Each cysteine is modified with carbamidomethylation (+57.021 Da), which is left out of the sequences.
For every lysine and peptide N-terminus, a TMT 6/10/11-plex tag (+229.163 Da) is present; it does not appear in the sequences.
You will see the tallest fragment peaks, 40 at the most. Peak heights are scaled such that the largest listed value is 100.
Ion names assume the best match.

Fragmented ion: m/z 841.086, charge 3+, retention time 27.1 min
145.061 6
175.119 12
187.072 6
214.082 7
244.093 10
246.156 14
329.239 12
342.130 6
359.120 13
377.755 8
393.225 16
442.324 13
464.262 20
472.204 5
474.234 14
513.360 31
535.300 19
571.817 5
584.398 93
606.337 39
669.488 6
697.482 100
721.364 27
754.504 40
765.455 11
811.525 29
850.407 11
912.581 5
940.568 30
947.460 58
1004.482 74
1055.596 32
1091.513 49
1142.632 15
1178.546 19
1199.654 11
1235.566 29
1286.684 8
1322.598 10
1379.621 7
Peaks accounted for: 175.12: y1 +R | 246.16: y2 +A | 393.23: y3 +F | 464.26: y4 +A | 535.30: y5 +A | 606.34: y6 +A | 721.36: y7 +D | 850.41: y8 +E | 947.46: y9 +P | 474.23: y9(2+) | 1004.48: y10 +G | 1091.51: y11 +S | 1178.55: y12 +S | 1235.57: y13 +G | 1322.60: y14 +S | 1379.62: y15 +G | 329.24: b1 +V | 442.32: b2 +L | 513.36: b3 +A | 584.40: b4 +A | 697.48: b5 +I | 754.50: b6 +G | 811.53: b7 +G | 940.57: b8 +E | 1055.60: b9 +D | 1142.63: b10 +S | 1199.65: b11 +G | 1286.68: b12 +S | 669.49: a5 | 145.06: internal SG | 187.07: internal GE | 244.09: internal GGE | 342.13: internal PED | 359.12: internal GGED
Proposed sequence: VLAAIGGEDSGSGSSGPEDAAAFAR
Chance of being right: 99%
Competing matches: none
Cleavages seen: 24 of 24
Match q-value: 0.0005
Residues the ladder does not order: none

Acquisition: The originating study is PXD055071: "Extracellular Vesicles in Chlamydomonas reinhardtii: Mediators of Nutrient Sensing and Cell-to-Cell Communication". Sample species: Chlamydomonas reinhardtii. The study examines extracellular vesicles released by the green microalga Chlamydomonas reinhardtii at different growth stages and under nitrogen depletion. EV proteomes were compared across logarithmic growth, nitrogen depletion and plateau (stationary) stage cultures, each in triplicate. Sample details: material: extracellular vesicles from culture medium. Proteolysis: trypsin. Peptides were fragmented with HCD and the spectra were recorded on Orbitrap Fusion.